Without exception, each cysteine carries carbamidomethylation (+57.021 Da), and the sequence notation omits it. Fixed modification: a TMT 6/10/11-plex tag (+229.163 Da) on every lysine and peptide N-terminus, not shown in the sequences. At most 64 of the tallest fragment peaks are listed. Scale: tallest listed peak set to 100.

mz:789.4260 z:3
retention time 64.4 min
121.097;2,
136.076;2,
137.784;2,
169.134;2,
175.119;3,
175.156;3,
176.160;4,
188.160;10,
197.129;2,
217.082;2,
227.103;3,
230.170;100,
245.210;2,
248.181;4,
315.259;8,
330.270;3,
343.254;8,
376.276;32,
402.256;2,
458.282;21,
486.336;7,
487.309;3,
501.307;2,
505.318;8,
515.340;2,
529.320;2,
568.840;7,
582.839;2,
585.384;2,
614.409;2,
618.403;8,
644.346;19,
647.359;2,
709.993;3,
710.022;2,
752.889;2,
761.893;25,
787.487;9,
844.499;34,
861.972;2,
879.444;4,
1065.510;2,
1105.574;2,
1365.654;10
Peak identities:
imm(Y): 136.076
int. PE: 227.103
whole tag: 230.170
a(1): 315.259
b(1): 343.254
y(1): 376.276
b(2): 458.282
y(2)-H2O: 487.309
b(5)++: 501.307
y(2): 505.318
b(3): 529.320
b(6)++: 582.839
y(3): 618.403
b(4): 644.346
b(7)++: 647.359
b(9)-H2O++: 752.889
b(9)++: 761.893
y(5): 844.499
y(10)++: 861.972
Best candidate: LDADKYENDPELEK (99%)
PTMs: only the fixed ones
Elemental formula: C96[13C]12H171N20[15N]3O35
Monoisotopic mass: 2365.2622 Da
Error: -2.5 ppm
Backbone bonds with an ion: 11 of 13
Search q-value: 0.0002
Protein match: Acireductone dioxygenase (Adi1, Q99JT9)
Position in protein: 41-54
Species: Mus musculus

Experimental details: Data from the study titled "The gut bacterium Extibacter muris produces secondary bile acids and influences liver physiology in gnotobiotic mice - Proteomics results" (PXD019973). This sample is of Mus musculus origin. Proteins were subjected to digestion with trypsin. The data come from Q Exactive HF.